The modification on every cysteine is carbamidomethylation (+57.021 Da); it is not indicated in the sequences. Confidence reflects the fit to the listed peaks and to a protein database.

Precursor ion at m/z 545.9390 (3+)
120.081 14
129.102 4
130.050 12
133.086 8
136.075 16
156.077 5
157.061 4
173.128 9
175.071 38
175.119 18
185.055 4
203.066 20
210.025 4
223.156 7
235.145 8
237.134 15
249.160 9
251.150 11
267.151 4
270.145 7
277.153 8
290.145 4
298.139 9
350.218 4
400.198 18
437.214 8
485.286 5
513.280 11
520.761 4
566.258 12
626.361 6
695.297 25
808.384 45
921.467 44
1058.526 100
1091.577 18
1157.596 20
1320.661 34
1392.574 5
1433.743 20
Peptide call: DSLYVHLLEEFDR 99%
Chemical formula: C74H110N18O24; Calculated monoisotopic mass: 1634.7940 Da; Error: +0.7 ppm; Share of listed intensity explained: 84%; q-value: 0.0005; Measured neutral mass: 1634.795 Da; Residues whose order the peaks leave open: D1-S2
Ion assignments:
1058.526 y_8
808.384 y_6
921.467 y_7
175.071 a_2
1320.661 y_10
695.297 y_5
1157.596 y_9
1433.743 y_11
203.066 b_2
400.198 internal YVH
175.119 y_1
136.075 Y immonium
237.134 internal VH
120.081 F immonium
566.258 y_4
513.280 internal LYVH
251.150 internal HL
298.139 b_3-H2O
249.160 internal LY-CO
277.153 internal LY
437.214 y_3
223.156 internal HL-CO
290.145 y_2
185.055 b_2-H2O
520.761 y_8-H2O(2+)
350.218 internal VHL

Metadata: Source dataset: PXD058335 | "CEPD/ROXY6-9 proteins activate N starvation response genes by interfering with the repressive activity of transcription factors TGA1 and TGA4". Organism of origin: Arabidopsis thaliana. Conditions of this sample: strain: Col-0; material: root; treatment: biotin 150 µM, 1 h; extract: streptavidin pull-down of biotinylated proteins. Proteins were cut into peptides with trypsin. The instrument in this experiment was Q Exactive HF. Charge deconvolution was applied to those fragments whose charge was readable.